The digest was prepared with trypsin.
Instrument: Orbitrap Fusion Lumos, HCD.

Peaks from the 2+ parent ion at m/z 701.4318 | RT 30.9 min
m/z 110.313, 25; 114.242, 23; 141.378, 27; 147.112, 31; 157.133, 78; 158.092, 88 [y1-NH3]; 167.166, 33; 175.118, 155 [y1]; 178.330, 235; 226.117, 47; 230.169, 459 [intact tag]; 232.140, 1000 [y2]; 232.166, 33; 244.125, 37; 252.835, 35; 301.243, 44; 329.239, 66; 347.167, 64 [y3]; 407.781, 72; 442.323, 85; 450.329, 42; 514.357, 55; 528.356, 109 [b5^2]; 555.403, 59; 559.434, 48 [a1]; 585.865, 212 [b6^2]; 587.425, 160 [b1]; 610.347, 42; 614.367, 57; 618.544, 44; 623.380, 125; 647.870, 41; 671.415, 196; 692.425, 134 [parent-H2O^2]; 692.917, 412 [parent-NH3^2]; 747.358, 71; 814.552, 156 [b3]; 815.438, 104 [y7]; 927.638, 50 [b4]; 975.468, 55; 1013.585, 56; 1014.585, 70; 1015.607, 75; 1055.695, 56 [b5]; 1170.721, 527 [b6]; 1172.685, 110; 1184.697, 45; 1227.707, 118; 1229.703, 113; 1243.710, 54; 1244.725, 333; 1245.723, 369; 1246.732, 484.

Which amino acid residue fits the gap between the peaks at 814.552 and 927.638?
Here the gap is 113.086, a match for leucine or isoleucine (L/I) with its residue mass of 113.084.

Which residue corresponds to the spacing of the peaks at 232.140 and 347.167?
Gap 115.027: aspartate (D), residue mass 115.027.

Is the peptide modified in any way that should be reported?
Yes, this peptide has a TMT 6/10/11-plex tag on the N-terminus and a TMT 6/10/11-plex tag on K1.

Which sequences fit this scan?
[TMT6plex]-K[TMT6plex]LNLQDGR
Confidence: 99%
Next best: none close

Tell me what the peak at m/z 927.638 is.
That's b4 at m/z 927.638, in other words the first 4 residues (KLNL), charge 1+.

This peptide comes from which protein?
TBC1 domain family member 4 (TBC1D4, O60343), residues 653 to 660.

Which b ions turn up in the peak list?
b1, b3, b4, b5 and b6.